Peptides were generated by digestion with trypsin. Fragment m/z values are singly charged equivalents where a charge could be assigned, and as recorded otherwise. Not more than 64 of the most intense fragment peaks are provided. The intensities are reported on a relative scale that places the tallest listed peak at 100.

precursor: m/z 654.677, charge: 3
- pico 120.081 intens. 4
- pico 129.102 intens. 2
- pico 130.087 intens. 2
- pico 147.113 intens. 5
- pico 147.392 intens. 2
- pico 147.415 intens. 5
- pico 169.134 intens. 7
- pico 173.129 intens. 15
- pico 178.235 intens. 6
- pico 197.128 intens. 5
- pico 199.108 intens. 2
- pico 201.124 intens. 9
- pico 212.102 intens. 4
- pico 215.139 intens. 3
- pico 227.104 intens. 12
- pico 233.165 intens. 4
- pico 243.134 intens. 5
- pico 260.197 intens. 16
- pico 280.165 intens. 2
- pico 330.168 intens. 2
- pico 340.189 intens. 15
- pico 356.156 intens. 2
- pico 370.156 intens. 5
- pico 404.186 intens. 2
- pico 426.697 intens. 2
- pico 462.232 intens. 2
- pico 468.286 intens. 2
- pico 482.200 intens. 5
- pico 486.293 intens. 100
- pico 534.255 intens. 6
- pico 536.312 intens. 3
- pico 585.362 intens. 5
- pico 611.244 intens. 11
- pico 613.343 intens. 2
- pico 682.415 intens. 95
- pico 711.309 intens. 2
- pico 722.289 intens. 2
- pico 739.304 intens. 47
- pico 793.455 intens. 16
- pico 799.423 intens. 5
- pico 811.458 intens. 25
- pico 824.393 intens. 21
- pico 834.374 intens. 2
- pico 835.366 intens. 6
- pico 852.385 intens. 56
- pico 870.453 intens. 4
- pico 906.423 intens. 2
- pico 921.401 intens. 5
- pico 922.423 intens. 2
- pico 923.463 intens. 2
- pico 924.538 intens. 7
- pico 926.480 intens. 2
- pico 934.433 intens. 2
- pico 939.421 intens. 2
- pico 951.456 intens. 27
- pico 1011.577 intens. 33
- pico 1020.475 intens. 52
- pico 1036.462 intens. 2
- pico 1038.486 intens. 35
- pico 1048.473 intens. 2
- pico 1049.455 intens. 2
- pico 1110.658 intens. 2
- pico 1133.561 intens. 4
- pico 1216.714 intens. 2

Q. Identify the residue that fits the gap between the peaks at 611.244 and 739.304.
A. Peak-to-peak difference 128.060; matches glutamine (Q), residue mass 128.059.

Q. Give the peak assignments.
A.
147.113: y1
260.197: y2
486.293: y4
585.362: y5
682.415: y6
811.458: y7
924.538: y8
1011.577: y9
482.200: b4
611.244: b5
739.304: b6
370.156: b6++
852.385: b7
426.697: b7++
951.456: b8
1038.486: b9
129.102: y1-H2O
130.087: y1-NH3
468.286: y4-H2O
793.455: y7-H2O
834.374: b7-H2O
835.366: b7-NH3
934.433: b8-NH3
1020.475: b9-H2O
1133.561: b10-H2O
711.309: a6
824.393: a7
923.463: a8
169.134: int. PV-CO
173.129: int. SI-CO
197.128: int. PV
199.108: int. EP-CO
201.124: int. SI
215.139: int. IE-CO
227.104: int. EP
243.134: int. IE
330.168: int. SIE
340.189: int. IEP
536.312: int. PVPEL

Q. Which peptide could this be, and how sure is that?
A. {"TNEHEQLVSIEPVPELK": "high, 99%"}

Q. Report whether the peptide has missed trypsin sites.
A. No missed sites.

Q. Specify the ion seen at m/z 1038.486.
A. m/z 1038.486, ion b9, the first 9 residues (TNEHEQLVS), charge 1+.